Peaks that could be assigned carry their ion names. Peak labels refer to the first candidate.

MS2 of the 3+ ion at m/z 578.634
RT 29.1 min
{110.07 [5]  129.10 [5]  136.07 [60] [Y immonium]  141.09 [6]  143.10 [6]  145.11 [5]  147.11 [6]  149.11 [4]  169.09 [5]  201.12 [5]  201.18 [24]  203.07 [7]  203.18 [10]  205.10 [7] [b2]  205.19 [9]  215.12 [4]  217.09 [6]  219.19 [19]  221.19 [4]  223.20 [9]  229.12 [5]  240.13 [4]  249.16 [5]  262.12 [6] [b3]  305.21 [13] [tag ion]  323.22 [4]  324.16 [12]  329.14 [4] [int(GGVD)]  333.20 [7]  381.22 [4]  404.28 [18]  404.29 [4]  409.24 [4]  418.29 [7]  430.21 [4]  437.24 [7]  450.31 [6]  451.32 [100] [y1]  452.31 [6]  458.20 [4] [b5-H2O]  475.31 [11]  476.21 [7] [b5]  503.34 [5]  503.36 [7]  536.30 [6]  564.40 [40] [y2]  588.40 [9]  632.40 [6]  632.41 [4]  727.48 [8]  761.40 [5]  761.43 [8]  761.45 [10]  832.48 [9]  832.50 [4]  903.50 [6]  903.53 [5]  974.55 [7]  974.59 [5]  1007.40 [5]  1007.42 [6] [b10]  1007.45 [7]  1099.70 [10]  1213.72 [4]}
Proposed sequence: FGGVDLSDTDYLK[iTRAQ8plex]
Confidence in the match: 99%
Monoisotopic mass: 1732.8826 Da; Explained intensity: 40%; Bond coverage: 6 of 12; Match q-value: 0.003; Protein: Tyrosinase copper-binding domain-containing protein (Ahy_B03g063277, A0A444ZWV1); Residues: 369-381; Observed mass: 1732.880 Da; Residues the ladder does not order: F1-G2, V4-D5, L6-D10

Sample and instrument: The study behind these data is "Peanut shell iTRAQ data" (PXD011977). The specimen is from Arachis hypogaea. iTRAQ-labelled peptides pooled, fractionated by high-pH (pH 9.8) reversed-phase HPLC on a Prominence system, fractions analysed on a TripleTOF 5600. Experimental condition: run type: fraction series; material: shell; extract: high-pH reversed-phase peptide fraction; itraq channels: mixed treatment conditions. The digesting enzyme was trypsin. The spectra were recorded on TripleTOF 5600.